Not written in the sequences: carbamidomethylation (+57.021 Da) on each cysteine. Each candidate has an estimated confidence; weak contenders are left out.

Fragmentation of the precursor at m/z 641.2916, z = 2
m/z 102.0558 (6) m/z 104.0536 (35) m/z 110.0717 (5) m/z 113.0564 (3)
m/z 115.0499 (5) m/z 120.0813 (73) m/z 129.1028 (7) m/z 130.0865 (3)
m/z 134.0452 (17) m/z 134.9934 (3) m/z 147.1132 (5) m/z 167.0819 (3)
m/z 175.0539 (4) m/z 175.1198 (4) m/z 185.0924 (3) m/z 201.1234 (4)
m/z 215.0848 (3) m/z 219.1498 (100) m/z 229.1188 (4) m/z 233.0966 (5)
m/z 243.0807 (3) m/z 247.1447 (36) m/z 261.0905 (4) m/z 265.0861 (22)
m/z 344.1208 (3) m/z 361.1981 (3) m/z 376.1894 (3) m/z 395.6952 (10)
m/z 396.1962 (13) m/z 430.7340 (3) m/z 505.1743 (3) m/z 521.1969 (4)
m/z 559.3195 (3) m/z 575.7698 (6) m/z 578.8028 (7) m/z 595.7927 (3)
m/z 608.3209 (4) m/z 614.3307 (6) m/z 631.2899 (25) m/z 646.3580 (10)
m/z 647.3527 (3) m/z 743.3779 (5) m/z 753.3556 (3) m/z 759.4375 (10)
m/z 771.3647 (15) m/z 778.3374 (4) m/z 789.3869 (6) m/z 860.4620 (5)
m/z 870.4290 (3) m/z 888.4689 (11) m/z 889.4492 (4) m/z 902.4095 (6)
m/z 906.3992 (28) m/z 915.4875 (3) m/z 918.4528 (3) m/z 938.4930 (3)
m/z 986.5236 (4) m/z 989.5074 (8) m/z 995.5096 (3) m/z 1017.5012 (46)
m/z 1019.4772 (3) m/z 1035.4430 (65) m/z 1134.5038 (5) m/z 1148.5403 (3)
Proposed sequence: FVEGAREVEMD - 99%
Calculated mass: 1280.5707 Da
Precursor error: -1.6 ppm
Intensity explained: 69%
Bonds covered: 8 of 10
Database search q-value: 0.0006
From protein: Carbamoyl-phosphate synthase [ammonia], mitochondrial (Cps1, Q8C196)
Peptide ends: one end was not made by the enzyme
Peak assignments:
a2: 219.15
immonium F: 120.08
y9: 1035.44
b9: 1017.50
b2: 247.14
immonium M: 104.05
y8: 906.40
y2: 265.09
y1: 134.05
b8: 888.47
a9: 989.51
immonium E: 102.06
b7: 789.39
y10: 1134.50
a8: 860.46
internal-EM-28: 233.10
internal-EM: 261.09
internal-VE-28: 201.12
internal-VE: 229.12
y6: 778.34
internal-EM-18: 243.08
b3: 376.19
b10: 1148.54

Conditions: The sample material stems from Mus musculus. Sample conditions: material: primary hepatocytes; genotype: liver-specific Cluh knockout. The proteins were cleaved with trypsin. Mass spectrometer Q Exactive, fragmentation HCD.